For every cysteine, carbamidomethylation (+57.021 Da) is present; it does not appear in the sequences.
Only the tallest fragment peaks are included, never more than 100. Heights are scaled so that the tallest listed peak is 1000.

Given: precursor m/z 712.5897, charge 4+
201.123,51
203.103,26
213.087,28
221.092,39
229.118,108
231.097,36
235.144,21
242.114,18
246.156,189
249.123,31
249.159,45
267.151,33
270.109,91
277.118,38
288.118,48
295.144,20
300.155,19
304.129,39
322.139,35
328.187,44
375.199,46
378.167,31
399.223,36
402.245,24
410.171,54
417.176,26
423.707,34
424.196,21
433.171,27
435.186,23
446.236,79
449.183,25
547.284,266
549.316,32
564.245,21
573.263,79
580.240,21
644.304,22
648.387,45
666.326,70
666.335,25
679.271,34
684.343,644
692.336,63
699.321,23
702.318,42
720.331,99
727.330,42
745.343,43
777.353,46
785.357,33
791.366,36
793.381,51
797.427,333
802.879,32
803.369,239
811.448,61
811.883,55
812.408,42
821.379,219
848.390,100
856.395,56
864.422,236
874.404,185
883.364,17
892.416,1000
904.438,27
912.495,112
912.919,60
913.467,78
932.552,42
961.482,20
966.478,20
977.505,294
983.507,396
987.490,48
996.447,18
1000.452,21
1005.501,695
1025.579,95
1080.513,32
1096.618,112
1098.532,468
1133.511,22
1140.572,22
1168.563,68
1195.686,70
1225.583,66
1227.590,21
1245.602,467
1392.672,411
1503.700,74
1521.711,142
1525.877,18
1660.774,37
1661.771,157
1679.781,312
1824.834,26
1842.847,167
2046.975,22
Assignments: 246.156 -> y2, 375.199 -> y3, 446.236 -> y4, 547.284 -> y5, 684.343 -> y6, 797.427 -> y7, 983.507 -> y8, 1098.532 -> y9, 1245.602 -> y10, 1392.672 -> y11, 1521.711 -> y12, 811.883 -> y13²⁺, 1679.781 -> y14, 1842.847 -> y15, 573.263 -> b5, 720.331 -> b6, 821.379 -> b7, 892.416 -> b8, 1005.501 -> b9, 1168.563 -> b10, 1225.583 -> b11, 666.335 -> y6-H2O, 966.478 -> y8-NH3, 1080.513 -> y9-H2O, 1227.590 -> y10-H2O, 1503.700 -> y12-H2O, 802.879 -> y13-H2O²⁺, 1661.771 -> y14-H2O, 1824.834 -> y15-H2O, 912.919 -> y15-H2O²⁺, 702.318 -> b6-H2O, 803.369 -> b7-H2O, 874.404 -> b8-H2O, 987.490 -> b9-H2O, 692.336 -> a6, 793.381 -> a7, 864.422 -> a8, 977.505 -> a9, 1140.572 -> a10, 203.103 -> int. TE-CO, 213.087 -> int. TE-H2O, 221.092 -> int. YG, 231.097 -> int. TE, 249.123 -> int. FT, 267.151 -> int. FF-CO, 270.109 -> int. GTE-H2O, 277.118 -> int. EF, 288.118 -> int. GTE, 295.144 -> int. FF, 304.129 -> int. YGT-H2O, 322.139 -> int. YGT, 378.167 -> int. EFT, 410.171 -> int. FFD, 435.186 -> int. GTEF, 449.183 -> int. FDW
Putative peptide: TGREEFTALYGTEFFDWLHTAEAR (confidence 0.99)
Modifications: none
Molecular formula: C130H183N33O40
Precursor mass error: -0.1 ppm
Matched intensity: 82%
Protein: Multifunctional cyclase-dehydratase-3-O-methyl transferase TcmN (tcmN1, A0ABY3YTA2)
Taxon: Streptomyces rimosus
Neutral mass: 2846.330 Da

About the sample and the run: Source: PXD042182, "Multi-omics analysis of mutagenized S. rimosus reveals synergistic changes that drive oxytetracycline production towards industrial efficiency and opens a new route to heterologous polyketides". The sample was obtained from Streptomyces rimosus subsp. rimosus. Sample conditions: material: cells. Digest: trypsin. Mass spectrometer used: Q Exactive HF. Fragment m/z values are singly charged equivalents where a charge could be assigned, and as recorded otherwise.